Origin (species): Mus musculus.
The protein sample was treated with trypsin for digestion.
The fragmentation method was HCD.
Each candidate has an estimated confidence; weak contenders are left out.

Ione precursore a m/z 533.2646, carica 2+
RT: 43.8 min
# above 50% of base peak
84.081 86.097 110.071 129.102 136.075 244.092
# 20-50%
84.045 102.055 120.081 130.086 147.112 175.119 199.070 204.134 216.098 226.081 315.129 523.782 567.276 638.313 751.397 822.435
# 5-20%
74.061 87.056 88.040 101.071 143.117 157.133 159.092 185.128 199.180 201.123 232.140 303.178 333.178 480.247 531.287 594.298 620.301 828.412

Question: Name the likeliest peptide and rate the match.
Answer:
1. NEAIASFEGK	0.99

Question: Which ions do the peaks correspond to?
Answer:
* 147.112 = y1
* 204.134 = y2
* 333.178 = y3
* 480.247 = y4
* 567.276 = y5
* 638.313 = y6
* 751.397 = y7
* 822.435 = y8
* 244.092 = b2
* 315.129 = b3
* 129.102 = y1-H2O
* 130.086 = y1-NH3
* 620.301 = y6-H2O
* 226.081 = b2-H2O
* 87.056 = a1
* 216.098 = a2
* 157.133 = AI-CO internal
* 185.128 = AI internal
* 84.045 = Imm-E-H2O
* 84.081 = Imm-K-NH3
* 86.097 = Imm-L/I
* 102.055 = Imm-E
* 120.081 = Imm-F

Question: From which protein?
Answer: RUN and FYVE domain-containing protein 1 (Rufy1, Q8BIJ7), residues 485 to 494.

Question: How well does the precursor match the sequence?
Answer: The calculated value is m/z 533.2642, and the resulting error is +0.8 ppm.

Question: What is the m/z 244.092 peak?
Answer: Identity of m/z 244.092: b2 - the first 2 residues (NE), charge 1+.